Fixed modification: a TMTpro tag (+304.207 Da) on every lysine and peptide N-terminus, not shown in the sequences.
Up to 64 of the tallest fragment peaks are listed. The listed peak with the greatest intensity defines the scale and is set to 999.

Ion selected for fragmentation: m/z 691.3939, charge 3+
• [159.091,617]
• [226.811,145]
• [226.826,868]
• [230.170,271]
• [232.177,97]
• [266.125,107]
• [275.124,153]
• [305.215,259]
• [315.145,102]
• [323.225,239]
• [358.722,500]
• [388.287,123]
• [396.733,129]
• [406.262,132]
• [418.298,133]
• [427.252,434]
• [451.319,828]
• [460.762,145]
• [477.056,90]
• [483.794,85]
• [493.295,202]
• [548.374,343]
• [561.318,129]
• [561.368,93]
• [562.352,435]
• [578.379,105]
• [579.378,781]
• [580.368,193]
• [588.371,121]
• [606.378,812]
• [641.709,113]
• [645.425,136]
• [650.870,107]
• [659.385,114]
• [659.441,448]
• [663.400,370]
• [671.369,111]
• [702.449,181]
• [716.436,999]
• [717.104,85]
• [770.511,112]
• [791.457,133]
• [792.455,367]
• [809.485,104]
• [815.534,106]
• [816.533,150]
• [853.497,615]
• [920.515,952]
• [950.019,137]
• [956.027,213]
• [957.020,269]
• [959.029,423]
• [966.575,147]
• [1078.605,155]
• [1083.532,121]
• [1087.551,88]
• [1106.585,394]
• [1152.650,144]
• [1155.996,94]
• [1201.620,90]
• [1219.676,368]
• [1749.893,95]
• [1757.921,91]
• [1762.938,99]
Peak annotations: 159.09 immonium W, 266.13 int HQ, 275.12 int HH, 305.22 intact tag, 315.15 int WQ, 358.72 y3 2+, 406.26 b1, 427.25 y4 2+, 451.32 y1, 483.79 y5 2+, 493.30 b2, 561.37 y2-H2O, 562.35 y2-NH3, 578.38 a3, 579.38 y2, 588.37 b3-H2O, 606.38 b3, 716.44 y3, 792.46 b4, 853.50 y4, 920.52 b5, 966.58 y5, 1078.61 a6, 1106.59 b6, 1152.65 y6, 1219.68 b7
Likeliest peptide: TSIWQWIHHQK
How sure: confident
Mods: only the fixed ones; Calculated mass: 2071.1613 Da; Precursor mass error: -0.7 ppm; Share of listed intensity explained: 59%; Bond coverage: 10 of 10; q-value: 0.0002; Stretches of unproven order: none

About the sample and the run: Proteolysis was carried out with trypsin. Acquired on Orbitrap Fusion Lumos.